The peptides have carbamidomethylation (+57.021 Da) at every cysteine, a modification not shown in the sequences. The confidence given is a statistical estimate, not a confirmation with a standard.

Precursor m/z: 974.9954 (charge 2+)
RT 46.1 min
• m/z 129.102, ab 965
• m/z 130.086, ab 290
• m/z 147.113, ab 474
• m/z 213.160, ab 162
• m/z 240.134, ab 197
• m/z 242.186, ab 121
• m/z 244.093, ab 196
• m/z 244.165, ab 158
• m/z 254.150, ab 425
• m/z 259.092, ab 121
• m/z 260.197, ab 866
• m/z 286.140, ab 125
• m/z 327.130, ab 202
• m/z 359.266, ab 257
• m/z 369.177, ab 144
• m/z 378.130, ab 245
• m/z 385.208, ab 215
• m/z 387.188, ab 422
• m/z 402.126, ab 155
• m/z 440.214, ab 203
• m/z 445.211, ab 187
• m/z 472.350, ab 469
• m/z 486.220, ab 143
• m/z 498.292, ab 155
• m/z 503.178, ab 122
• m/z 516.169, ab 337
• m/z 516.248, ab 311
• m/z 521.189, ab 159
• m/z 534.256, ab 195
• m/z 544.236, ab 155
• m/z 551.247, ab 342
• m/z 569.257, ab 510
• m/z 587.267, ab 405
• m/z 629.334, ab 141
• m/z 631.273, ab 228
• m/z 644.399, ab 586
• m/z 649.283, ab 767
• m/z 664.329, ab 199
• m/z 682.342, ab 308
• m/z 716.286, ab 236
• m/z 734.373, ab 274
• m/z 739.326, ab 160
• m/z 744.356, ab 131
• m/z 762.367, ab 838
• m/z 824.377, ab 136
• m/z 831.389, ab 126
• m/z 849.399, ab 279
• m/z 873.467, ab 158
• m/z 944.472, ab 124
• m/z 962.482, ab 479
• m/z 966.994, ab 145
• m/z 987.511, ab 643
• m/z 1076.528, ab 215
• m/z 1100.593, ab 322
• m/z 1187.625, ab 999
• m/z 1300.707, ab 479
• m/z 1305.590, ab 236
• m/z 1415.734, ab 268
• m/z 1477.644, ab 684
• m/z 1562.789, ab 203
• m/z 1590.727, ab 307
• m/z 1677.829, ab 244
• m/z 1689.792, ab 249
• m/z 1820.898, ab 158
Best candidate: KE[Methyl]DFDISINNDGDLVIK - probable or KED[Methyl]FDISINNDGDLVIK - outside chance
Modifications: methylation on E2 | Chemical formula: C85H137N21O31 | Error: -1.4 ppm | Bonds covered: 14 of 16 | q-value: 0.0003 | Measured neutral mass: 1947.976 Da
Annotated peaks, taking the likeliest candidate: 129.102 is y1-H2O+; 130.086 is y1-NH3+; 147.113 is y1+; 213.160 is int(LV); 242.186 is y2-H2O+; 244.165 is a2+; 254.150 is b2-H2O+; 259.092 is int(E[Methyl]D); 260.197 is y2+; 286.140 is int(GDL); 359.266 is y3+; 369.177 is b3-H2O+; 378.130 is int(DFD); 385.208 is int(GDLV); 387.188 is b3+; 402.126 is int(NDGD); 472.350 is y4+; 516.248 is b4-H2O+; 521.189 is int(E[Methyl]DFD); 534.256 is b4+; 631.273 is b5-H2O+; 644.399 is y6+; 649.283 is b5+; 734.373 is a6+; 739.326 is b13++; 744.356 is b6-H2O+; 762.367 is b6+; 831.389 is b7-H2O+; 849.399 is b7+; 873.467 is y8+; 944.472 is b8-H2O+; 962.482 is b8+; 987.511 is y9+; 1076.528 is b9+; 1100.593 is y10+; 1187.625 is y11+; 1300.707 is y12+; 1305.590 is b11+; 1415.734 is y13+; 1477.644 is b13+; 1590.727 is b14+; 1677.829 is y15+; 1689.792 is b15+; 1820.898 is y16+

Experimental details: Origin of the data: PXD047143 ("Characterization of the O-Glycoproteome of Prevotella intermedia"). The biological material was derived from Prevotella intermedia ATCC 25611 = DSM 20706. Conditions of this sample: strain: ATCC 25611. Peptides were produced with trypsin as the protease. Which instrument? Orbitrap Fusion Lumos.